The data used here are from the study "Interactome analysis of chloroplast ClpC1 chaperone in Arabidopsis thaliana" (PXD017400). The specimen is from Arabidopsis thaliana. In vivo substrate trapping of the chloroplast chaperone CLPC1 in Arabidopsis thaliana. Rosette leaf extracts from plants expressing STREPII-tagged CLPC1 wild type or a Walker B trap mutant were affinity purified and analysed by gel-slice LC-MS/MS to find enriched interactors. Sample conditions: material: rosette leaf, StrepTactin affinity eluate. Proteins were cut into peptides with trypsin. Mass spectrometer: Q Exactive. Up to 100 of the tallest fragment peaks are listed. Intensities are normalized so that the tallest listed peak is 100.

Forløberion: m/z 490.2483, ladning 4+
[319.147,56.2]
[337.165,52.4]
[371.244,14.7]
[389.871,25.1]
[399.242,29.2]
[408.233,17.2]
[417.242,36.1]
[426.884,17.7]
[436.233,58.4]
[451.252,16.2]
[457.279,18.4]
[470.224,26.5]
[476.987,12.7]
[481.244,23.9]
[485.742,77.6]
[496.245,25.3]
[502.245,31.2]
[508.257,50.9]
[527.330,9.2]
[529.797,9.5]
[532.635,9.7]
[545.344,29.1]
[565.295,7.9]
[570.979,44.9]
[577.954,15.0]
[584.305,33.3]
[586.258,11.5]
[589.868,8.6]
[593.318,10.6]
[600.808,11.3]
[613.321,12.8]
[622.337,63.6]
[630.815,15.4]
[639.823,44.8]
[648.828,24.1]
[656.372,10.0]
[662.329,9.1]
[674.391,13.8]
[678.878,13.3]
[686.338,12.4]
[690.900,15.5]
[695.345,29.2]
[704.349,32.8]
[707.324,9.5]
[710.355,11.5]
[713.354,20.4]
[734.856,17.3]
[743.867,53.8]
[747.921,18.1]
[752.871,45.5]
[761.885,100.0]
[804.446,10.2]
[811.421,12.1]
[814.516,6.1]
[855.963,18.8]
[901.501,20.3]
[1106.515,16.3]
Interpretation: HAQVPEEARELEKELR with an aluminium ion in place of three protons (+23.958 Da) (unlocalised), 0.90
Protein's organism: Arabidopsis thaliana | Neutral mass: 1956.964 Da
Peak annotations:
ion	m/z
b3-H2O	319.147
b3	337.165
y9+++	389.871
y3-H2O	399.242
y3	417.242
b4	436.233
precursor-H2O++++	485.742
y12+++	508.257
y4-H2O	527.330
y4	545.344
y9++	584.305
b11++	630.815
y10-H2O++	639.823
y10++	648.828
b6	662.329
y11-H2O++	704.349
b12++	707.324
y11++	713.354
y12-H2O++	752.871
y12++	761.885
y6	811.421